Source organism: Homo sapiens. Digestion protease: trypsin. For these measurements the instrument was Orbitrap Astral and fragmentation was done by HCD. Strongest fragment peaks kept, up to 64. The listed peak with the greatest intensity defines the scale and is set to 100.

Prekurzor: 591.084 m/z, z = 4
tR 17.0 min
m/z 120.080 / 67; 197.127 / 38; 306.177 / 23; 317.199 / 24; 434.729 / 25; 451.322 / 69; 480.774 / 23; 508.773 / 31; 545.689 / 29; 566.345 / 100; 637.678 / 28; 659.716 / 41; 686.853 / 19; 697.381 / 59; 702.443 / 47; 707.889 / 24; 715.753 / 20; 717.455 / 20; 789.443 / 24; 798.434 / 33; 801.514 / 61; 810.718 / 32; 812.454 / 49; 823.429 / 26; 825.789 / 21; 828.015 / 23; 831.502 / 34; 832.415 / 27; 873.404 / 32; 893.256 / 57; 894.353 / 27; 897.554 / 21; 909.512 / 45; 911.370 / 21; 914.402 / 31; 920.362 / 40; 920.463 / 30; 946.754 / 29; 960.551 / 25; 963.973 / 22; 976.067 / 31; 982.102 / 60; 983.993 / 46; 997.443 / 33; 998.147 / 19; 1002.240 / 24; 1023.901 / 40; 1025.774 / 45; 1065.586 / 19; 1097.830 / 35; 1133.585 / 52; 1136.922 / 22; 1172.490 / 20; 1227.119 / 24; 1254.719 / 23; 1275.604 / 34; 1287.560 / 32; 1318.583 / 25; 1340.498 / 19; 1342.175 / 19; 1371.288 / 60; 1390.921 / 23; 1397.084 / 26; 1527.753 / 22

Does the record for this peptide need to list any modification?
Yes, namely a TMTpro tag on the N-terminus and a TMTpro tag on K14.

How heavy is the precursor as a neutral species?
2360.307 Da, calculated as (m/z − 1.00728) × 4.

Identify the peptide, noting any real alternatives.
(+304.21)-WLLNEFPVFITMDK(+304.21) 0.99

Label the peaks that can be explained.
566.345: y2, 451.322: y1, 120.080: immonium F, 697.381: y3, 831.502: b4, 798.434: y4, 960.551: b5, 1254.719: y8, 717.455: b3

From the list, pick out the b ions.
b3, b4 and b5.

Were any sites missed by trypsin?
The peptide contains none.

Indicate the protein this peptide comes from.
Contactin-1 (CNTN1, Q12860), residues 172 to 185.

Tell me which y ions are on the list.
y1, y2, y3, y4 and y8.